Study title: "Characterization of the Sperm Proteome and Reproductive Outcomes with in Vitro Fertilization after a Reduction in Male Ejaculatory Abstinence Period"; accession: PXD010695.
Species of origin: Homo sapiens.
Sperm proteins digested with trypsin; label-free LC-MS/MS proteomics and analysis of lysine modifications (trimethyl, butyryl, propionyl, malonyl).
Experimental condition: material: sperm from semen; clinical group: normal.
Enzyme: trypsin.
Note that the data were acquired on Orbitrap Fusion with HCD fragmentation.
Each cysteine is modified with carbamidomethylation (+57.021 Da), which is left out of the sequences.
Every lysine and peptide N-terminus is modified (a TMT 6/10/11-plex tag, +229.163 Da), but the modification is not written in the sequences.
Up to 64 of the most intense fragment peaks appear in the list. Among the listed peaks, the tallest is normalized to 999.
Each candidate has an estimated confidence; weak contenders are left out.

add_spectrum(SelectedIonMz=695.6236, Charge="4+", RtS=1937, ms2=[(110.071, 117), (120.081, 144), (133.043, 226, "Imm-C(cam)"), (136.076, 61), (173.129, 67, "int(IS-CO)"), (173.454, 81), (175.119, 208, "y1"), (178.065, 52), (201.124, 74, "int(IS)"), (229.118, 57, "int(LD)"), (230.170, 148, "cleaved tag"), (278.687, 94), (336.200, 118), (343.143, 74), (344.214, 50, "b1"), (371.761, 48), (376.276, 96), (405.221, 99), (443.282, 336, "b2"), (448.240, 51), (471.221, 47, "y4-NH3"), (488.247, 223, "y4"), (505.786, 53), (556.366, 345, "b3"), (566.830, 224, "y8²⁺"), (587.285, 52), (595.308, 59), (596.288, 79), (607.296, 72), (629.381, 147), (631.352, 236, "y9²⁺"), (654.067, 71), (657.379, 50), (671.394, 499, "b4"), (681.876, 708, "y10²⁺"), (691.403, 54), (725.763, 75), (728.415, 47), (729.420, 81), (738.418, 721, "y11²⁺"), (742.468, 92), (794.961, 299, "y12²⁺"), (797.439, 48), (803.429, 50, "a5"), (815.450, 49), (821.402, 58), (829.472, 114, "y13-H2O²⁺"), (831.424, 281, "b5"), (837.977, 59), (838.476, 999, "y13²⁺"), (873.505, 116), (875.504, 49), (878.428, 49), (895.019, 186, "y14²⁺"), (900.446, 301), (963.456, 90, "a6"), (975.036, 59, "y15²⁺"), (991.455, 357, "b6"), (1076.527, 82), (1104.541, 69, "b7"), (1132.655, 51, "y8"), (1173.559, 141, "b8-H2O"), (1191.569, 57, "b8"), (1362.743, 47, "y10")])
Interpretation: NVLDCCISLLTESSLKPTDR, confident
Modifications: only the fixed ones
Elemental formula: C112[13C]8H205N29[15N]2O39S2
Precursor mass error: -0.3 ppm
Cleavages seen: 14 of 19
From protein: Protein-glutamine gamma-glutamyltransferase 4 (TGM4, P49221)
Protein positions: 187-206
Order taken from the database: S13-K16, P17-D19